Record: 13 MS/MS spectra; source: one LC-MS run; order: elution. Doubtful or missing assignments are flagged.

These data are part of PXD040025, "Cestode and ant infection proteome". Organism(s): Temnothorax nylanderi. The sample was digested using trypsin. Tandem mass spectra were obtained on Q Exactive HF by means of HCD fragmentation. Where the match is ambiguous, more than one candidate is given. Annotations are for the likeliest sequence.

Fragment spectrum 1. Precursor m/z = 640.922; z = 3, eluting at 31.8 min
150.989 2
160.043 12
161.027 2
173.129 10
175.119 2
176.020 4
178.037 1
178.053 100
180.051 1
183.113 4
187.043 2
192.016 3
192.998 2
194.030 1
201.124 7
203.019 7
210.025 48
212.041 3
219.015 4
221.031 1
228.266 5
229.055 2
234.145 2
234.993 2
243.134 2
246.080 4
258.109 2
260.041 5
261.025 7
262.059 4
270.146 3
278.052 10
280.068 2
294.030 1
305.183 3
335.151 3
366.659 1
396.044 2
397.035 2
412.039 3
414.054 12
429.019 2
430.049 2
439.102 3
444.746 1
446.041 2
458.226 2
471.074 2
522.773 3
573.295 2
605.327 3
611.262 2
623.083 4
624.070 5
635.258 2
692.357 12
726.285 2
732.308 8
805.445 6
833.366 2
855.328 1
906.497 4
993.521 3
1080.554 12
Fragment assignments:
175.119  y1
335.151  y2
635.258  y5
732.308  y6
366.659  y6^2
833.366  y7
611.262  b5
726.285  b6
855.328  b7
Likeliest peptide: HC[Carbamidomethyl]VDVDEC[Carbamidomethyl]ATPANDC[Carbamidomethyl]R via the M+2 peak [85%]
Modified residues: carbamidomethylation on C2, carbamidomethylation on C8 and carbamidomethylation on C15
Bonds covered: 8 of 15
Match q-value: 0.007

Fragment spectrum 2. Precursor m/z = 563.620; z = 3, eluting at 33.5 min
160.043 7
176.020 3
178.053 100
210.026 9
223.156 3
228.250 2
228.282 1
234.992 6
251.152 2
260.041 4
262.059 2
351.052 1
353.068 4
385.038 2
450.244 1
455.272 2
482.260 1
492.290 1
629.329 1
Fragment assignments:
482.260  y4
629.329  y5
455.272  b4
Likeliest peptide: RQAVTNSSNTFYATK via the M+1 peak [60%]

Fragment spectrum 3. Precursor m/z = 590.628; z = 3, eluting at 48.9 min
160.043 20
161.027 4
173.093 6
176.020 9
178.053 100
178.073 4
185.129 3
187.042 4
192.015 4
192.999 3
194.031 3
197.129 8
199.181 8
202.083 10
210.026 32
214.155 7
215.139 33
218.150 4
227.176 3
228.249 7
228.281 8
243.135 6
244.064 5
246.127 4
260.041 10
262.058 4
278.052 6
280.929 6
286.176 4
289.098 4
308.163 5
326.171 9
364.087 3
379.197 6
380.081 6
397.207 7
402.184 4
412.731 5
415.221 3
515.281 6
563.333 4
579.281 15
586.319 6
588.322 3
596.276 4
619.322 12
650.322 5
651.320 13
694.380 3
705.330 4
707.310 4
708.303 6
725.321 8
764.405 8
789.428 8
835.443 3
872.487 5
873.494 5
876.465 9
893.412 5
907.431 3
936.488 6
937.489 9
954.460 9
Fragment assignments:
218.150  y2
619.322  y5
789.428  y7
876.465  y8
202.083  b2
596.276  b6
725.321  b7
893.412  b9
707.310  b7-H2O
708.303  b7-NH3
Likeliest peptide: SNLGHSEPASGLC[Carbamidomethyl]QIAK via the M+1 peak [70%]; SNIGHSEPASGLC[Carbamidomethyl]QIAK via the M+1 peak [20%]

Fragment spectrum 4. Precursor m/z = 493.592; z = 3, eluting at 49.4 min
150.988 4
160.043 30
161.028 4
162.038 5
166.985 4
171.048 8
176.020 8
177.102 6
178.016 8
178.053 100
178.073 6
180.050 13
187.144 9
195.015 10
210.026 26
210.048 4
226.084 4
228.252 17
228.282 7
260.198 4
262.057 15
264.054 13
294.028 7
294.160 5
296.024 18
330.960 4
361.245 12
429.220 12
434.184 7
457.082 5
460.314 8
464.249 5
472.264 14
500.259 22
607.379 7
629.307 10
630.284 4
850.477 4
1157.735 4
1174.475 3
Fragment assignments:
260.198  y2
361.245  y3
460.314  y4
607.379  y5
850.477  y7
429.220  b3
500.259  b4
629.307  b5
472.264  a4
Likeliest peptide: [Carbamidomethyl]-RTNAENEFVTIK [70%]

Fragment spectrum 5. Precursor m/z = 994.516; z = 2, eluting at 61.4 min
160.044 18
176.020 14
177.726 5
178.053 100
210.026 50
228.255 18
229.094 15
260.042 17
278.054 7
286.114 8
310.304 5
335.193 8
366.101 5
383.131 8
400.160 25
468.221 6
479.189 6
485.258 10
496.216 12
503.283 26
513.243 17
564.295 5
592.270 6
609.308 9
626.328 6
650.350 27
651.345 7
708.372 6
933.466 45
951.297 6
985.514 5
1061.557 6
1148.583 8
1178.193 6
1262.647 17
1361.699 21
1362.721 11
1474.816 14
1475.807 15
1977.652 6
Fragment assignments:
335.193  y3
503.283  y5
650.350  y6
933.466  y9
1061.557  y10
1148.583  y11
1262.647  y12
1361.699  y13
1474.816  y14
229.094  b2
286.114  b3
400.160  b4
513.243  b5
626.328  b6
383.131  b4-NH3
496.216  b5-NH3
609.308  b6-NH3
708.372  b7-NH3
985.514  p-NH3^2
1475.807  y14 iso1
Likeliest peptide: NNGNILVNSKPADFPASTK via the M+1 peak [99%]
Modified residues: none
Bonds covered: 12 of 18
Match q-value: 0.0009

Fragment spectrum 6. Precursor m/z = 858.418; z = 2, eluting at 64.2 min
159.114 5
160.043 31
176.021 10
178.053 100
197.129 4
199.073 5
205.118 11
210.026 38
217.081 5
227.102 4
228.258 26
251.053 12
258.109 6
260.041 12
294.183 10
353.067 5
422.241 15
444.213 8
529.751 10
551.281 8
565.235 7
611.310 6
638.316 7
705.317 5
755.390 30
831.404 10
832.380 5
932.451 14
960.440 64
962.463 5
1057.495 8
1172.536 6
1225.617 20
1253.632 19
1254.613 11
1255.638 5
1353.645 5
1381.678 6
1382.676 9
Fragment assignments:
205.118  y2
755.390  y7
611.310  b5
831.404  b7
960.440  b8
1057.495  b9
1253.632  b11
1381.678  b12
444.213  y4-H2O
932.451  a8
1225.617  a11
294.183  PPV internal
422.241  PPVQ internal
551.281  PPVQE internal
638.316  PPVQES internal
1382.676  b12 iso1
Likeliest peptide: IDRPEGYEPPVQESV via the M+1 peak [99%]
Modified residues: none
Bonds covered: 7 of 14
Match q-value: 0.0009

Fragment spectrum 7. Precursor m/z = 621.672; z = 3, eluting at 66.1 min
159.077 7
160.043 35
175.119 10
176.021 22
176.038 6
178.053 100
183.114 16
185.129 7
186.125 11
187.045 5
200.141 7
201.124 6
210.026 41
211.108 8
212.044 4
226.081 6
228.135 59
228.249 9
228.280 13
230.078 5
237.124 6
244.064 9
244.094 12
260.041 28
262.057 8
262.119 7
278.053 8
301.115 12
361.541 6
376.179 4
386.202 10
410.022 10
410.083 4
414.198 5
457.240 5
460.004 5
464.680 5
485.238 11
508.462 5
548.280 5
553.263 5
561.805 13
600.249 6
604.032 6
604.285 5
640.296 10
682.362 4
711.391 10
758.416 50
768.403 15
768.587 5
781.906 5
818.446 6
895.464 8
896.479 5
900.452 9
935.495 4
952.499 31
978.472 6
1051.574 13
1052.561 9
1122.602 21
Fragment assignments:
175.119  y1
548.280  y6
758.416  y8
952.499  y10
1051.574  y11
1122.602  y12
561.805  y12^2
768.403  y17^2
228.135  b2
211.108  b2-NH3
200.141  a2
230.078  N[Deamidated]GG internal
301.115  N[Deamidated]GGA internal
Likeliest peptide: LNVN[Deamidated]GGAIAVGHPLAASGSR via the M+1 peak [90%]
Modified residues: deamidation on N4
Bonds covered: 8 of 19

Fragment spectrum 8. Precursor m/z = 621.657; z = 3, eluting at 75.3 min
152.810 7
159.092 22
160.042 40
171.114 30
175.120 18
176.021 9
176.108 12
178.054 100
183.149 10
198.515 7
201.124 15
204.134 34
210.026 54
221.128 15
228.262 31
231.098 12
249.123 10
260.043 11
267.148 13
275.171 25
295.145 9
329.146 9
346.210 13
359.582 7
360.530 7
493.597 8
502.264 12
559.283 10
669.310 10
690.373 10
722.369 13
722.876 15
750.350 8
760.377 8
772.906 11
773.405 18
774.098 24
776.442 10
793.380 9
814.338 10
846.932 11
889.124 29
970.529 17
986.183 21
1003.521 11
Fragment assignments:
204.134  y2
275.171  y3
346.210  y4
776.442  y8
970.529  y10
722.369  y15^2
772.906  y16^2
171.114  b2
793.380  b8
690.373  y15-CH4SO^2
722.876  y15^2 iso1
773.405  y16^2 iso1
Likeliest peptide: VAFTGSTEVGHAIM[Oxidation]VAAGK via the M+1 peak [99%]
Modified residues: oxidation on M14
Bonds covered: 9 of 18
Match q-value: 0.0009

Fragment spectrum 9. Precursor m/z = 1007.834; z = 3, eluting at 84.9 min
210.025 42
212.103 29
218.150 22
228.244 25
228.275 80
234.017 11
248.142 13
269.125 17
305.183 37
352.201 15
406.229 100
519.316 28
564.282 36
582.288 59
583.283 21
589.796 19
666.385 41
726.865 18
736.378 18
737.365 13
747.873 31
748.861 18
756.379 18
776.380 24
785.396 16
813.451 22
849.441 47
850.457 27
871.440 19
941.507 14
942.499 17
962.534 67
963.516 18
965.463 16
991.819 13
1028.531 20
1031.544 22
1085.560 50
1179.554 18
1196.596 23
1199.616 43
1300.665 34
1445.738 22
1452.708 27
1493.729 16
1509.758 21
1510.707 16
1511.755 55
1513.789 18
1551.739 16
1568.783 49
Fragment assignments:
218.150  y2
305.183  y3
406.229  y4
519.316  y5
666.385  y6
813.451  y7
941.507  y8
1028.531  y9
1085.560  y10
1199.616  y11
1300.665  y12
1511.755  y14
756.379  y14^2
1568.783  y15
352.201  b3
582.288  b5
849.441  b8
962.534  b9
1196.596  b11
1452.708  b14
726.865  b14^2
1509.758  b15
1493.729  y14-H2O
747.873  y14-NH3^2
1551.739  y15-NH3
776.380  y15-NH3^2
564.282  b5-H2O
1031.544  b10-H2O
589.796  b11-H2O^2
1445.738  b15-CH4SO
212.103  PN internal
269.125  GPN internal
Likeliest peptide: LTHTEPGILSM[Oxidation]ANAGPNTNGSQFFITSAK via the M+1 peak [99%]
Modified residues: oxidation on M11
Bonds covered: 18 of 28
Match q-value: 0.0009

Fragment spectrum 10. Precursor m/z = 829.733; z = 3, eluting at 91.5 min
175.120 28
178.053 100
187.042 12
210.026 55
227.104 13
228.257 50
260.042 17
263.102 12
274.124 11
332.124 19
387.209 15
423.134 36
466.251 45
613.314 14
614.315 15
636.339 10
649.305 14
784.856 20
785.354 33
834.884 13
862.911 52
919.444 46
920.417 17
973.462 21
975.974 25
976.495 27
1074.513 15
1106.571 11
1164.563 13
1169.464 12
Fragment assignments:
175.120  y1
466.251  y4
613.314  y5
973.462  y8
1074.513  y9
784.856  y14^2
862.911  y16^2
919.444  y17^2
975.974  y18^2
263.102  b2
423.134  b3
649.305  b5
274.124  C[Carbamidomethyl]L internal
387.209  C[Carbamidomethyl]LL internal
614.315  y5 iso1
785.354  y14^2 iso1
Likeliest peptide: FDC[Carbamidomethyl]LLLGVGQDGHTC[Carbamidomethyl]SLFPGHR via the M+1 peak [99%]
Modified residues: carbamidomethylation on C3 and carbamidomethylation on C15
Bonds covered: 11 of 21
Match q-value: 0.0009

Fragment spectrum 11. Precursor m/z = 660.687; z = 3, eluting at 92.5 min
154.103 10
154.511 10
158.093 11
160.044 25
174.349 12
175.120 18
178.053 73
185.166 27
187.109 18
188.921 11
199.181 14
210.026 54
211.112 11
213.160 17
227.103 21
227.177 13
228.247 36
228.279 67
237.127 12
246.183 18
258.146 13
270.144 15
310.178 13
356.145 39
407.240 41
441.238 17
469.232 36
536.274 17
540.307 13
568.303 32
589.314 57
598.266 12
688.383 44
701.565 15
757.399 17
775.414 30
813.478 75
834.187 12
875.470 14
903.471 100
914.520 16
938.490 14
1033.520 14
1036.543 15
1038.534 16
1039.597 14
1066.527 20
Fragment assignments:
246.183  y2
813.478  y7
407.240  y7^2
914.520  y8
589.314  b4
688.383  b5
775.414  b6
903.471  b7
1066.527  b8
757.399  b6-H2O
356.145  PEE internal
469.232  PEEI internal
568.303  PEEIV internal
Likeliest peptide: [Carbamidomethyl]-LRFDVSQYTPEEIVVK [35%]

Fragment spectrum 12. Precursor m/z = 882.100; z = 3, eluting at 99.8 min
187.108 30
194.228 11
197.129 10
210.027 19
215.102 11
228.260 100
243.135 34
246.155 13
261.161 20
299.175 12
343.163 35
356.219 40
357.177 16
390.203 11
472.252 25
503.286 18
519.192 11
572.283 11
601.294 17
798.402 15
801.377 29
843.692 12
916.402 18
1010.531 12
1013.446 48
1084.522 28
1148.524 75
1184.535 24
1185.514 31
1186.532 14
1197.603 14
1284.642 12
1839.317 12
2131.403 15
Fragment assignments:
246.155  y2
472.252  y4
601.294  y5
801.377  y7
916.402  y8
1013.446  y9
1184.535  y11
215.102  b2
343.163  b3
798.402  b7
1084.522  y20-H2O^2
187.108  a2
357.177  QLD internal
Likeliest peptide: DVQLDQVVLGQYVGNPDAEEPEAR via the M+3 peak [85%]
Modified residues: none
Bonds covered: 10 of 23

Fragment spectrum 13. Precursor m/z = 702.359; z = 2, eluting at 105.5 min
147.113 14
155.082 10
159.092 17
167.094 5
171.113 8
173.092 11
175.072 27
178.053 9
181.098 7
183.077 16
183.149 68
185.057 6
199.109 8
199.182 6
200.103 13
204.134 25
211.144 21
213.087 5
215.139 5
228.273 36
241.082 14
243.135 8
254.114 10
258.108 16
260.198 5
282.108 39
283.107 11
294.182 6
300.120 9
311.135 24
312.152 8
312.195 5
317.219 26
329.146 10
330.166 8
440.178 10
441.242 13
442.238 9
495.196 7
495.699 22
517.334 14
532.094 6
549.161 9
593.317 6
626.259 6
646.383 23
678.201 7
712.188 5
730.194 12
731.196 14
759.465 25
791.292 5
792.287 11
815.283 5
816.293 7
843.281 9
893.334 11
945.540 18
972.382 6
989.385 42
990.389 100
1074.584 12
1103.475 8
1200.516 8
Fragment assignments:
147.113  y1
204.134  y2
317.219  y3
517.334  y5
646.383  y6
759.465  y7
945.540  y8
1074.584  y9
329.146  b3
593.317  y10-NH3^2
183.077  b2-H2O
311.135  b3-H2O
440.178  b4-H2O
626.259  b5-H2O
173.092  a2
330.166  IES internal
159.092  Imm-W
Likeliest peptide: EAQEWIESILGK via the M+1 peak [90%]
Modified residues: none
Bonds covered: 8 of 11
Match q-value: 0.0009